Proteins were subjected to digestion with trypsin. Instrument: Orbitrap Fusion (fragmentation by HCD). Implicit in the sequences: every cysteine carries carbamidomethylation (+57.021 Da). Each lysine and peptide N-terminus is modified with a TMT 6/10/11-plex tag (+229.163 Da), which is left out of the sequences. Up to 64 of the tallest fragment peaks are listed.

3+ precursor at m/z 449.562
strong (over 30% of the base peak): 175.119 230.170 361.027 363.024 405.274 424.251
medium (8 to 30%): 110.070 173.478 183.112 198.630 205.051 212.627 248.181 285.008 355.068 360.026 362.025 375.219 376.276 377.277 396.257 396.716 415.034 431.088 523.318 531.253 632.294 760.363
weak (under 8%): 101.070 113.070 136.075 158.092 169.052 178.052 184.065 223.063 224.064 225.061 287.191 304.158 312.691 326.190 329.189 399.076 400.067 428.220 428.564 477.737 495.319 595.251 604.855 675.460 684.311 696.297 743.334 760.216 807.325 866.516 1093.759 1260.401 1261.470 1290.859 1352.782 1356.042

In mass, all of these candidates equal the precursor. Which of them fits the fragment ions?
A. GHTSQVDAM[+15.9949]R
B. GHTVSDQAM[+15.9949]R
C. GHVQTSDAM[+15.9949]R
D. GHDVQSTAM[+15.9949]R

C
Matched b and y ions by option: 5 for A, 6 for B, 8 for C and 5 for D.

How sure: near certain, 99%
Labelled peaks:
m/z 101.070: imm Q
m/z 110.070: imm H
m/z 158.092: y1-NH3
m/z 175.119: y1
m/z 212.627: b2^2
m/z 230.170: whole tag
m/z 287.191: b1
m/z 326.190: b4^2
m/z 396.257: a2
m/z 424.251: b2
m/z 495.319: a3
m/z 523.318: b3
m/z 531.253: y5-CH4SO
m/z 595.251: y5
m/z 632.294: y6-CH4SO
m/z 696.297: y6
m/z 807.325: y7-NH3